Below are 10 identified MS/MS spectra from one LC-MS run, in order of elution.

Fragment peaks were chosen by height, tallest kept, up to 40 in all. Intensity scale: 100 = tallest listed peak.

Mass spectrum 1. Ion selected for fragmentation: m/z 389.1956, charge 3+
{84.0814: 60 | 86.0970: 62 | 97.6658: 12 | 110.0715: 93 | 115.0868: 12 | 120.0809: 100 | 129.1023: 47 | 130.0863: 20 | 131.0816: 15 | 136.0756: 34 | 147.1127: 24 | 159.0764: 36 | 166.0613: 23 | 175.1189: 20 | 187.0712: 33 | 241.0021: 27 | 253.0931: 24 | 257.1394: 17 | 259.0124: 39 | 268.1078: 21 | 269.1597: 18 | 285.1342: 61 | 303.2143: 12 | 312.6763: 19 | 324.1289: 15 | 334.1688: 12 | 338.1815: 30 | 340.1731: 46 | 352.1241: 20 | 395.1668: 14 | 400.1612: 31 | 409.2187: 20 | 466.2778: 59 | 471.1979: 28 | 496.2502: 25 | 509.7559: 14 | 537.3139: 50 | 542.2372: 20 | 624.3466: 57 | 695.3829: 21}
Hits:
  FHDAASAYRK (prob. 99%)
Formula: C52H76N16O15
Intensity explained: 75%
Peak assignments: 120.0809 imm(F), 110.0715 imm(H), 285.1342 b2, 84.0814 imm(K-NH3), 466.2778 y3, 624.3466 y5, 537.3139 y4, 129.1023 y1-H2O, 340.1731 y9+++, 159.0764 int. AS, 136.0756 imm(Y), 187.0712 int. DA, 400.1612 b3, 471.1979 b4, 253.0931 int. HD, 147.1127 y1, 695.3829 y6, 542.2372 b5, 130.0863 y1-NH3, 312.6763 y5++, 269.1597 y4++, 257.1394 a2, 131.0816 int. AS-CO, 324.1289 int. HDA, 509.7559 y9++, 395.1668 int. HDAA, 303.2143 y2

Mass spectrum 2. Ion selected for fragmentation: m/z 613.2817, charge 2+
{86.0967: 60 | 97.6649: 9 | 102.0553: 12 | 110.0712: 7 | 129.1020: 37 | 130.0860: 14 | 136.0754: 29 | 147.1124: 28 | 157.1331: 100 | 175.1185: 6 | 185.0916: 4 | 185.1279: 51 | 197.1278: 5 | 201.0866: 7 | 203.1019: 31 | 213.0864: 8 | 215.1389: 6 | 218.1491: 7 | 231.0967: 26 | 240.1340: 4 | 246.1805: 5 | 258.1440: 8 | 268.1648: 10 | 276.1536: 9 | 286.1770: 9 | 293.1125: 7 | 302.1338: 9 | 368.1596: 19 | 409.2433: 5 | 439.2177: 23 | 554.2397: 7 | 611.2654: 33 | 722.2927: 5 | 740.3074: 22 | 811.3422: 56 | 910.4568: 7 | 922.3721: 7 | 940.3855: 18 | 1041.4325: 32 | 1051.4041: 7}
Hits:
  ALTEAEGDYEK (prob. 99%)
Formula: C52H80N12O22
Intensity explained: 89%
Peak assignments: 157.1331 a2, 86.0967 imm(L/I), 811.3422 y7, 185.1279 b2, 129.1020 y1-H2O, 611.2654 y5, 1041.4325 y9, 203.1019 int. TE-CO, 136.0754 imm(Y), 147.1124 y1, 231.0967 int. TE, 439.2177 y3, 740.3074 y6, 940.3855 y8, 130.0860 y1-NH3, 102.0553 imm(E), 268.1648 b3-H2O, 276.1536 y2, 302.1338 int. TEA, 286.1770 b3, 213.0864 int. TE-H2O, 258.1440 y2-H2O, 554.2397 y4, 201.0866 int. EA, 922.3721 y8-H2O, 293.1125 int. YE, 215.1389 int. LT, 722.2927 y6-H2O, 197.1278 int. LT-H2O

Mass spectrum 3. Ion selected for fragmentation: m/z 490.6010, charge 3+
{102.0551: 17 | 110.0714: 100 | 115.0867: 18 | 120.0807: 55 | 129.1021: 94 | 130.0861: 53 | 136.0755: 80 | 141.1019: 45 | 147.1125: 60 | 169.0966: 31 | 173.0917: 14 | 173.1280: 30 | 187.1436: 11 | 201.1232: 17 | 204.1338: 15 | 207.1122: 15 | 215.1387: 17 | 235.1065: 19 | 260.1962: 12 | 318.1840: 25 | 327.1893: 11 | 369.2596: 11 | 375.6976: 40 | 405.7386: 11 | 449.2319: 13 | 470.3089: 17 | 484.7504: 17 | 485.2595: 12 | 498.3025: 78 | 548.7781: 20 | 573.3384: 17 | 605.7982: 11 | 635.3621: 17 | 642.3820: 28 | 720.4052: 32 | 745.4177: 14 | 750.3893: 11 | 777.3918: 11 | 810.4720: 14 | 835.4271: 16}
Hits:
  RLVEHDFAQNIK (prob. 99%)
Formula: C65H104N20O19
Intensity explained: 63%
Peak assignments: 110.0714 imm(H), 129.1021 y1-H2O, 498.3025 b4, 147.1125 y1, 120.0807 imm(F), 130.0861 y1-NH3, 375.6976 b6++, 720.4052 y6, 318.1840 b5++, 548.7781 b9++, 470.3089 a4, 102.0551 imm(E), 484.7504 b8++, 573.3384 y5, 635.3621 b5, 835.4271 y7, 449.2319 b7++, 260.1962 y2, 750.3893 b6, 369.2596 b3, 605.7982 b10++

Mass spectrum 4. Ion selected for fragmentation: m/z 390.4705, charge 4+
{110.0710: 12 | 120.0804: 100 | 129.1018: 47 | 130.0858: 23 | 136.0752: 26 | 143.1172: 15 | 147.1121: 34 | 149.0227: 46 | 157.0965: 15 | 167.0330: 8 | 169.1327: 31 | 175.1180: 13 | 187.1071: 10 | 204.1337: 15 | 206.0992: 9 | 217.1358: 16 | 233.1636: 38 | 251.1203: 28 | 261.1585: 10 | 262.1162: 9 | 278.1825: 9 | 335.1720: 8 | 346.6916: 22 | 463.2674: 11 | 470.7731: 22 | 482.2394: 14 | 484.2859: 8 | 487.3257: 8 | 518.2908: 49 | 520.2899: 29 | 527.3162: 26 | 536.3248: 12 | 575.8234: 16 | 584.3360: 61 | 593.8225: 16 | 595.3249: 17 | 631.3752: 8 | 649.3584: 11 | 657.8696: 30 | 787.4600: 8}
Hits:
  IMFNLARNPQARK (prob. 90%)
Formula: C68H115N23O17S
Intensity explained: 47%
Peak assignments: 120.0804 imm(F), 584.3360 y10++, 129.1018 y1-H2O, 147.1121 y1, 657.8696 y11++, 520.2899 precursor+++, 527.3162 y9++, 130.0858 y1-NH3, 470.7731 y8++, 575.8234 y10-NH3++, 217.1358 a2, 649.3584 y11-NH3++

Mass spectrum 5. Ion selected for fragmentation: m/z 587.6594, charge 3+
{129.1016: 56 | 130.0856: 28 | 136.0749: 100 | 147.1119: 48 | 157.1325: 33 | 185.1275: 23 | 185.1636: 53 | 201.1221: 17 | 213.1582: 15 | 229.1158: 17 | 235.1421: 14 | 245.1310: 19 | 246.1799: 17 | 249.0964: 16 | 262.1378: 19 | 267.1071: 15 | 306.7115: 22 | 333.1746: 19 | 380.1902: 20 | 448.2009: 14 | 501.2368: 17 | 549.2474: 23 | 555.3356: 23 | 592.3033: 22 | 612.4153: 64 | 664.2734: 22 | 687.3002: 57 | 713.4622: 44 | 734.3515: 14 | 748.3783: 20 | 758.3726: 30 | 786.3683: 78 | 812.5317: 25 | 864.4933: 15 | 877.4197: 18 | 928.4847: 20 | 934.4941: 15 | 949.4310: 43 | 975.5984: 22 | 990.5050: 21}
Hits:
  RASADEGVYVTPLVRK (prob. 90%)
Formula: C77H129N23O24
Intensity explained: 62%
Peak assignments: 136.0749 imm(Y), 786.3683 b8, 612.4153 y5, 687.3002 b7, 129.1016 y1-H2O, 185.1636 int. LV-CO, 147.1119 y1, 713.4622 y6, 949.4310 b9, 758.3726 a8, 130.0856 y1-NH3, 812.5317 y7, 306.7115 y5++, 975.5984 y8, 201.1221 int. VT, 501.2368 b5, 213.1582 int. LV

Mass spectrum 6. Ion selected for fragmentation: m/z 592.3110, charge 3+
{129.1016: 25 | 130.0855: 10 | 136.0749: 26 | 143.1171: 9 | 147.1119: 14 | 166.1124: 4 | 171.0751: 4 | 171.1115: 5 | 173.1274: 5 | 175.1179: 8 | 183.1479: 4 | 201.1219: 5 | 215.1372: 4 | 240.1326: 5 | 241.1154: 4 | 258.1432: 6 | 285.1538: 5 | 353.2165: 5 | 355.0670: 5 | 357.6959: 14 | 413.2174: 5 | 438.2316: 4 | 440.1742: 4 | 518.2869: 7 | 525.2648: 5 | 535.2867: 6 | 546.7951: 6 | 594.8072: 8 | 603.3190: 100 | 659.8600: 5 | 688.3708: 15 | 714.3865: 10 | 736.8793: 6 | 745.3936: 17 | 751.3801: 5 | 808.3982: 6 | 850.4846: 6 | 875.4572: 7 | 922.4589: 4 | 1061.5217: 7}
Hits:
  TLRELFDADPQRGEK (prob. 90%)
Formula: C76H123N23O26
Intensity explained: 25%
Peak assignments: 129.1016 y1-H2O, 147.1119 y1, 357.6959 y6++, 714.3865 y6, 130.0855 y1-NH3, 1061.5217 b9, 875.4572 b7, 258.1432 y2-H2O, 438.2316 b7++, 215.1372 b2

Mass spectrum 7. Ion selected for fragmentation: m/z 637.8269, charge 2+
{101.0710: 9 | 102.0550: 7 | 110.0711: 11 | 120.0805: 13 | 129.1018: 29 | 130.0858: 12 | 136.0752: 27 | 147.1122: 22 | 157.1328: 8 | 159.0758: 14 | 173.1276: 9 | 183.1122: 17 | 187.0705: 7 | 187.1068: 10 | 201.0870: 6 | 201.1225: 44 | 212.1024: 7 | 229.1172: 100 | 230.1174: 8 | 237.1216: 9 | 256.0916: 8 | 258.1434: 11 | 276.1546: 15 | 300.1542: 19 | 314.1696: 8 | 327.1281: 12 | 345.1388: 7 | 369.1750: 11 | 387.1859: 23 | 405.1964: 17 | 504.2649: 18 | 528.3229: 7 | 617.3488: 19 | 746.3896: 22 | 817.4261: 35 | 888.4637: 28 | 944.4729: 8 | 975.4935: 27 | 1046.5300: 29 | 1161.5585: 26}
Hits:
  IDASAAELVEEK (prob. 99%)
Formula: C54H91N13O22
Intensity explained: 77%
Peak assignments: 229.1172 b2, 201.1225 a2, 817.4261 y7, 1046.5300 y10, 129.1018 y1-H2O, 888.4637 y8, 975.4935 y9, 1161.5585 y11, 387.1859 b4, 147.1122 y1, 746.3896 y6, 300.1542 b3, 617.3488 y5, 504.2649 y4, 405.1964 y3, 276.1546 y2, 159.0758 int. AS, 130.0858 y1-NH3, 369.1750 b4-H2O, 258.1434 y2-H2O, 314.1696 int. AEL, 345.1388 int. DASA, 187.0705 int. DA, 102.0550 imm(E), 201.0870 int. AE

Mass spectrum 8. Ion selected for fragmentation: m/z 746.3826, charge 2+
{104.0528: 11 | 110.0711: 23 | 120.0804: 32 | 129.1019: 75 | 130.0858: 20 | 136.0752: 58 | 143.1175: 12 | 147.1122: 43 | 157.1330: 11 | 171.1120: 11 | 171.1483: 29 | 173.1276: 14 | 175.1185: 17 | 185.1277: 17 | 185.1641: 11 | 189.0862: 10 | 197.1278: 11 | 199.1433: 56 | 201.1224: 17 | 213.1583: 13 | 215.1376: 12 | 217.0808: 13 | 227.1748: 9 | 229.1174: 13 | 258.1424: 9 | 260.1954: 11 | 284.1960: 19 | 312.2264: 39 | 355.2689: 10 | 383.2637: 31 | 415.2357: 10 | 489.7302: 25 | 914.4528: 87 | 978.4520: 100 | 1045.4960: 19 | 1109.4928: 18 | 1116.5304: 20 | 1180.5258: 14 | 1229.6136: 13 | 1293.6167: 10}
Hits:
  VVLAMPETM(+15.99)SLER (prob. 90%)
Formula: C63H110N16O21S2
Intensity explained: 54%
Peak assignments: 978.4520 y8, 914.4528 y8-CH4SO, 199.1433 b2, 312.2264 b3, 383.2637 b4, 171.1483 a2, 489.7302 y8++, 1116.5304 y10-CH4SO, 1045.4960 y9-CH4SO, 284.1960 int. VLA, 1109.4928 y9, 175.1185 y1, 1180.5258 y10, 1229.6136 y11-CH4SO, 104.0528 imm(M), 415.2357 int. VLAM, 1293.6167 y11, 355.2689 a4

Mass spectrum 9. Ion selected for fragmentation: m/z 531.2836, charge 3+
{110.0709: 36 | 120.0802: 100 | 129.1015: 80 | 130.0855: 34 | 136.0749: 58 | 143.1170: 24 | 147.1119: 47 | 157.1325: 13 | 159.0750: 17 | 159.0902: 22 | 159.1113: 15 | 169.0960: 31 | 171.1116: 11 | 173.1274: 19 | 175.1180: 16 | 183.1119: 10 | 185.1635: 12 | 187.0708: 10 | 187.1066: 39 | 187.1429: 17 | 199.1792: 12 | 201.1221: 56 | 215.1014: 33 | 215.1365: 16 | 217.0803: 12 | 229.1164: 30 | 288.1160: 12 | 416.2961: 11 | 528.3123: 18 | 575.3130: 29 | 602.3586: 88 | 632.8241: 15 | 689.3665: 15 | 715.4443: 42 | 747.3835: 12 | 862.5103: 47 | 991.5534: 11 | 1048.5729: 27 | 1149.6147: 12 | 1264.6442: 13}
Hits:
  VDLDTGEFIGERIK (prob. 99%)
Formula: C70H114N18O24
Intensity explained: 74%
Peak assignments: 120.0802 imm(F), 602.3586 y5, 129.1015 y1-H2O, 201.1221 int. DL-CO, 862.5103 y7, 147.1119 y1, 715.4443 y6, 187.1066 a2, 130.0855 y1-NH3, 215.1014 b2, 229.1164 int. DL, 575.3130 y10++, 1048.5729 y9, 143.1170 int. IG-CO, 528.3123 y4-NH3, 159.0750 int. TG, 689.3665 y12++, 632.8241 y11++, 1264.6442 y11, 217.0803 int. DT, 1149.6147 y10, 288.1160 int. TGE, 171.1116 int. IG, 416.2961 y3, 991.5534 y8, 187.0708 int. GE

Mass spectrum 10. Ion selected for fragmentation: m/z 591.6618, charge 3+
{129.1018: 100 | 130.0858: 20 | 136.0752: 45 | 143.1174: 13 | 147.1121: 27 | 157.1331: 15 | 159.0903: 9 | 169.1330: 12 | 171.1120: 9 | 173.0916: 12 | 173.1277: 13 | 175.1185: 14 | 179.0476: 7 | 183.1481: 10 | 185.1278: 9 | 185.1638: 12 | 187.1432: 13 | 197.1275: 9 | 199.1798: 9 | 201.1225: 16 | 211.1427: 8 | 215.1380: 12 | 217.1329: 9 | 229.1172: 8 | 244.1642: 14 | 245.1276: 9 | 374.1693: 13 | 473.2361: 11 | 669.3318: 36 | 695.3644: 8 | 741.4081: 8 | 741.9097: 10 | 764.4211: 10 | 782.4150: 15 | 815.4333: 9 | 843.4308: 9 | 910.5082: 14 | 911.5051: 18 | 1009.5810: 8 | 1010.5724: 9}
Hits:
  KYPFEVVKLPFYSR (prob. 90%)
Formula: C88H129N19O20
Intensity explained: 28%
Peak assignments: 136.0752 imm(Y), 669.3318 y5, 782.4150 y6, 910.5082 y7, 175.1185 y1, 374.1693 int. PFE, 473.2361 int. PFEV, 741.9097 y12++ isotope, 1009.5810 y8, 741.4081 y12++

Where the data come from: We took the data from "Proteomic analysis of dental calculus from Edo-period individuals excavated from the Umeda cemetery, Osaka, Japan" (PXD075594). Experimental condition: organism: Homo sapiens; material: dental calculus (archaeological). Peptides were generated by digestion with trypsin. The mass spectrometer used was Q Exactive Plus, with HCD as the fragmentation method.